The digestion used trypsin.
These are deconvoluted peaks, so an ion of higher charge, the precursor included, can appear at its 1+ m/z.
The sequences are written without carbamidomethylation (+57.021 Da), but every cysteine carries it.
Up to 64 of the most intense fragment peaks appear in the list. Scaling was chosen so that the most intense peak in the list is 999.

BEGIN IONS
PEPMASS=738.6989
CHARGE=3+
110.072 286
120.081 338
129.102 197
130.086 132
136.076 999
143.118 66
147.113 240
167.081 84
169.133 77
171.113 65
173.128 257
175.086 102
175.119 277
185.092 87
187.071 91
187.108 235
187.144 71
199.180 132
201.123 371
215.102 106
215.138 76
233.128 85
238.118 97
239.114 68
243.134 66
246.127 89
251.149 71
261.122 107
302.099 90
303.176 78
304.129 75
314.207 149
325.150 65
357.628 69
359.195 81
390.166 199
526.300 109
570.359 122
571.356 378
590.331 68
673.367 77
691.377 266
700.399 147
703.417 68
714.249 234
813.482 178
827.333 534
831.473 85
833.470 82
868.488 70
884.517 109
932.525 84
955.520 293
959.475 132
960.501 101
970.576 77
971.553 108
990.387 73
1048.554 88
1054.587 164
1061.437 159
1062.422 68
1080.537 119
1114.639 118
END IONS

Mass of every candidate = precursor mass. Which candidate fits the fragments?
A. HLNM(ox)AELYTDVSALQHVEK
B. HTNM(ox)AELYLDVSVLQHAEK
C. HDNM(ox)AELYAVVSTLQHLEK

HDNM(ox)AELYAVVSTLQHLEK, labeled C.

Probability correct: 99%
Fragment matches: 110.072 [immonium H], 129.102 [y1-H2O], 130.086 [y1-NH3], 136.076 [immonium Y], 147.113 [y1], 357.628 [b6 2+], 526.300 [y4], 714.249 [b6], 827.333 [b7], 868.488 [y7], 955.520 [y8], 1054.587 [y9], 1061.437 [b9]